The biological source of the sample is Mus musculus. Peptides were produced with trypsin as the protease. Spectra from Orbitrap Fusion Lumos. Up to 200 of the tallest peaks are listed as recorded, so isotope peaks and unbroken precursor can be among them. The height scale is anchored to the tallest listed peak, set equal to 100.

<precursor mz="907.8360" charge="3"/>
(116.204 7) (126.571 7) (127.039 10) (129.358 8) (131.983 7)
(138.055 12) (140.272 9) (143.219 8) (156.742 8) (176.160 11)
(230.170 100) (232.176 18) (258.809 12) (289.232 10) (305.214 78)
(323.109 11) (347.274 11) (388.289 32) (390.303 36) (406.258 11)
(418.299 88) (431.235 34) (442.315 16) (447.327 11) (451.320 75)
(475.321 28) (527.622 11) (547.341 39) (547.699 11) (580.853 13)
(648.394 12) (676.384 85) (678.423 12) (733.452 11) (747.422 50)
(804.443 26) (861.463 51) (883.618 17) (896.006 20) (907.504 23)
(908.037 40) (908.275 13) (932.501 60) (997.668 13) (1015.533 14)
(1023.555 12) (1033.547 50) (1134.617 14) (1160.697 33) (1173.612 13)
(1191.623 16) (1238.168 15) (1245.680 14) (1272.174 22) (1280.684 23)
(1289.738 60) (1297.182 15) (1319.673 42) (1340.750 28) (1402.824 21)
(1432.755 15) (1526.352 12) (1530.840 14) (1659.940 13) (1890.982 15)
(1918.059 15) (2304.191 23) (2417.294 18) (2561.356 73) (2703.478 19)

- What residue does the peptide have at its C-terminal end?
  The residue is lysine (K).

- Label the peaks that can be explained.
  451.320 (y1 +K[TMTpro]); 883.618 (y2 +K[TMTpro]); 442.315 (y2 2+); 997.668 (y3 +N); 1160.697 (y4 +M[Dioxidation]); 580.853 (y4 2+); 1289.738 (y5 +E); 1402.824 (y6 +I); 1918.059 (y12); 1023.555 (y14 2+ +AG); 2304.191 (y16 +EE); 418.299 (b1 +[TMTpro]-L); 547.341 (b2 +E); 676.384 (b3 +E); 747.422 (b4 +A); 804.443 (b5 +G); 861.463 (b6 +G); 932.501 (b7 +A); 1033.547 (b8 +T); 1191.623 (b10 +SA); 1319.673 (b11 +Q); 1432.755 (b12 +I); 1015.533 (b8-H2O); 1173.612 (b10-H2O); 390.303 (a1); 648.394 (a3); 305.214 (whole tag)

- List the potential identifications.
  * [TMTpro]-LEEAGGATSAQIEM[Dioxidation]NK[TMTpro]K[TMTpro] - fairly confident

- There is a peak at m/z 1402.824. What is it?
  At m/z 1402.824 the ion is y6, which denotes the last 6 residues (IEMNKK), charge 1+.

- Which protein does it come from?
  Myosin-2 (Myh2, G3UW82), residues 1157 to 1173; number of other genes with the same peptide: 2.

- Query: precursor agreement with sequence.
  Compared with the calculated m/z (907.8352), the error amounts to +0.9 ppm.

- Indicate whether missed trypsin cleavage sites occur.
  1; cleavage was missed after K16.